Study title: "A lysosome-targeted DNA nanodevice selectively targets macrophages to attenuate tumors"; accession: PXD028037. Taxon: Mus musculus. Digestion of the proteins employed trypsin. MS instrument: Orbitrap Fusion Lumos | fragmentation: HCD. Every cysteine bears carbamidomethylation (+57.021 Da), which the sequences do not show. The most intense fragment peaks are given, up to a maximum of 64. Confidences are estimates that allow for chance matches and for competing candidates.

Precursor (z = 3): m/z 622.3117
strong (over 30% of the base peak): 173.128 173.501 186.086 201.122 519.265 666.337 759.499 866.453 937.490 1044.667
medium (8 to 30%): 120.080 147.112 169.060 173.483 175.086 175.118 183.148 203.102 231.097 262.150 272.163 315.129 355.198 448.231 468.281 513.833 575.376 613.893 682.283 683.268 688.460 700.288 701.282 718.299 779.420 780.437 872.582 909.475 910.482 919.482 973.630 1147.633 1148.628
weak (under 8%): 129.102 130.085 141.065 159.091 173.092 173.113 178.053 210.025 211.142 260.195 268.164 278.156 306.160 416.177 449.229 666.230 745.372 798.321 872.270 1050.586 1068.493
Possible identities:
  GQETSTNPIASIFAWSR (prob. 99%)
Precursor error: +0.9 ppm | Explained intensity: 50% | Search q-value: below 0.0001 | Organism: Mus musculus
Matched peaks:
  175.12 y1
  262.15 y2
  448.23 y3
  519.27 y4
  666.34 y5
  779.42 y6
  866.45 y7
  937.49 y8
  1050.59 y9
  1147.63 y10
  186.09 b2
  315.13 b3
  416.18 b4
  718.30 b7
  919.48 y8-H2O
  169.06 b2-NH3
  700.29 b7-H2O
  701.28 b7-NH3
  798.32 b8-NH3
  1068.49 b11-H2O
  183.15 int(PI-CO)
  203.10 int(ET-CO)
  211.14 int(PI)
  231.10 int(ET)
  120.08 immonium F
  159.09 immonium W
  1148.63 y10 M+1
Likely also present: SIATLAITTLLK, charge 2, m/z 622.90; its peaks: y1 147.11, b2 201.12, y2 260.20, b3 272.16, y5 575.38, y6 688.46, y7 759.50, y8 872.58, y9 973.63, y10 1044.67